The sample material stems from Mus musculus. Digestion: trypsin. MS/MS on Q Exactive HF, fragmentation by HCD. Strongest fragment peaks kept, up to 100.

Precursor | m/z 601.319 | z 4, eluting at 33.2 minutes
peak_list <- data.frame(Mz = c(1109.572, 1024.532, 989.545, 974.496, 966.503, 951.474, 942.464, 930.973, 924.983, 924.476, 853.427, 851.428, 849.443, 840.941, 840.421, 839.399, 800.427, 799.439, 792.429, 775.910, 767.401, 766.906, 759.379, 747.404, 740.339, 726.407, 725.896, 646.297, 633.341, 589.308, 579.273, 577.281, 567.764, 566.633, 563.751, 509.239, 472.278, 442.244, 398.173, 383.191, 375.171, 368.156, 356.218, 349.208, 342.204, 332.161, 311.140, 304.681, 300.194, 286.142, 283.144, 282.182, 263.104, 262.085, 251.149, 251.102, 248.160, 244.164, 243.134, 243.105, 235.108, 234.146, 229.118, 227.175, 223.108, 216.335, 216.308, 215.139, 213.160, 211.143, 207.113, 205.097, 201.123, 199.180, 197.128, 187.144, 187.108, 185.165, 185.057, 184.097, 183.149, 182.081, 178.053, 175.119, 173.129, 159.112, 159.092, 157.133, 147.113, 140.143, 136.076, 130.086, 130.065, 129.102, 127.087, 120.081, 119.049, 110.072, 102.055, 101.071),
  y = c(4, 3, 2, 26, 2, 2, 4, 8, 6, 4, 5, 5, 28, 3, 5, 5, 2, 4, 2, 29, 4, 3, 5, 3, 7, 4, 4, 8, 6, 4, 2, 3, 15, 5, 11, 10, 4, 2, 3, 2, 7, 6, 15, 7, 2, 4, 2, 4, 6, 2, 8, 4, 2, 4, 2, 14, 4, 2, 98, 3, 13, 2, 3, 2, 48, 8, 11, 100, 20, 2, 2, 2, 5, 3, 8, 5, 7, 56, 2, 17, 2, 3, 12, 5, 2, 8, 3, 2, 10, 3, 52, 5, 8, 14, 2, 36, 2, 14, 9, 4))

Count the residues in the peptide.
20 residues in total.

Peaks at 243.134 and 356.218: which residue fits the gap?
Peak-to-peak difference 113.084; matches leucine or isoleucine (L/I), residue mass 113.084.

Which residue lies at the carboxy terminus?
Lysine, i.e. K.

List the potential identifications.
LELVSYFGK(succ)RPPGVLHC(cam)TTK - 99%

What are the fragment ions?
[(102.055, "immonium E"), (110.072, "immonium H"), (120.081, "immonium F"), (129.102, "y1-H2O"), (130.086, "y1-NH3"), (136.076, "immonium Y"), (147.113, "y1"), (159.112, "internal-VS-CO"), (185.165, "internal-LV-CO"), (187.108, "internal-VS"), (205.097, "internal-FG"), (213.160, "internal-LV"), (215.139, "a2"), (223.108, "internal-SY-CO"), (243.134, "b2"), (248.160, "y2"), (251.102, "internal-SY"), (251.149, "internal-LH"), (262.085, "internal-C(cam)T"), (282.182, "internal-LVS-H2O"), (283.144, "internal-YF-CO"), (286.142, "internal-GK(succ)"), (300.194, "internal-LVS"), (311.140, "internal-YF"), (342.204, "internal-ELV"), (349.208, "y3"), (356.218, "b3"), (398.173, "internal-SYF"), (442.244, "internal-GK(succ)R"), (509.239, "y4"), (566.633, "y14+++"), (589.308, "internal-FGK(succ)R"), (633.341, "y11++"), (646.297, "y5"), (747.404, "y12++"), (759.379, "y6"), (766.906, "y13-H2O++"), (767.401, "y13-NH3++"), (775.910, "y13++"), (849.443, "y14++"), (930.973, "y15++"), (974.496, "y16++"), (1109.572, "y10")]

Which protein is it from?
2',3'-cyclic-nucleotide 3'-phosphodiesterase (Cnp, P16330), residues 235 to 254.

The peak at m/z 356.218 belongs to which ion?
m/z 356.218 corresponds to b3, i.e. the first 3 residues (LEL), charge 1+.

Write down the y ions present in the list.
y1, y2, y3, y4, y5, y6, y10, y11, y12, y13, y14, y15 and y16.